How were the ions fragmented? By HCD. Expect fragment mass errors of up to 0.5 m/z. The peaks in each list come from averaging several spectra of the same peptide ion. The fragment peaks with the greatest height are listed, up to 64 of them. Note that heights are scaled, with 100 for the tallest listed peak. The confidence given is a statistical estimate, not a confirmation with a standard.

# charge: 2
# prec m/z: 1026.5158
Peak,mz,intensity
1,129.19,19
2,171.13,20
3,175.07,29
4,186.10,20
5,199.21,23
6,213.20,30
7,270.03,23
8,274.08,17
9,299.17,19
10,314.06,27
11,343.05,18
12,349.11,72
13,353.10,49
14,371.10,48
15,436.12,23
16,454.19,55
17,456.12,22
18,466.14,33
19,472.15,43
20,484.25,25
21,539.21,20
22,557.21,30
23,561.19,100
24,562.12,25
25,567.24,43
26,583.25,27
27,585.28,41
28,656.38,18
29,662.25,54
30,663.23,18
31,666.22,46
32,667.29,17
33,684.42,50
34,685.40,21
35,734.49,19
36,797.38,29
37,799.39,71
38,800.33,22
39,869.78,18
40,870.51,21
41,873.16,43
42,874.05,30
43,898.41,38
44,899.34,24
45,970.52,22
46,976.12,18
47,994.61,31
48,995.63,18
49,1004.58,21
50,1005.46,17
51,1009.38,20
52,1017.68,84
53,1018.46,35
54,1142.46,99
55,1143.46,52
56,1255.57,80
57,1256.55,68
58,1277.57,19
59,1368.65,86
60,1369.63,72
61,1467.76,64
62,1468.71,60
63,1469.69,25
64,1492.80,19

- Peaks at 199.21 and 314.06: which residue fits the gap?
  Here the gap is 114.85, a match for aspartate (D) with its residue mass of 115.03.

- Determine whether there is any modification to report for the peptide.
  No modification to report.

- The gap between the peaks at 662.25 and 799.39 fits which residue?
  The residue matching the gap of 137.14 is histidine (H), residue mass 137.06.

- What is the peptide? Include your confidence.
  TPDGTIVLIDEVHTPDSSR (confidence 99%)

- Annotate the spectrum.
  171.13: a2
175.07: y1
199.21: b2
314.06: b3
343.05: a4
349.11: y3
353.10: b4-18
371.10: b4
454.19: b5-18
472.15: b5
557.21: a6
561.19: y5
562.12: y5 iso1
567.24: b6-18
585.28: b6
656.38: a7
662.25: y6
663.23: y6 iso1
666.22: b7-18
667.29: b7-18 iso1
684.42: b7
685.40: b7 iso1
734.49: y13^2
797.38: b8
799.39: y7
800.33: y7 iso1
898.41: y8
899.34: y8 iso1
976.12: y18^2
1009.38: y9-18
1017.68: precursor-18^2
1142.46: y10
1143.46: y10 iso1
1255.57: y11
1256.55: y11 iso1
1368.65: y12
1369.63: y12 iso1
1467.76: y13
1468.71: y13 iso1

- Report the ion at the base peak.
  m/z 561.19 is identified as y5, representing the last 5 residues (PDSSR), charge 1+.

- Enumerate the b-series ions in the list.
  b2, b3, b4, b5, b6, b7 and b8.

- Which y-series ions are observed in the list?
  y1, y3, y5, y6, y7, y8, y10, y11, y12, y13 and y18.

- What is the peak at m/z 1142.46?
  mz=1142.46; ion=y10; description=the last 10 residues (DEVHTPDSSR), charge 1+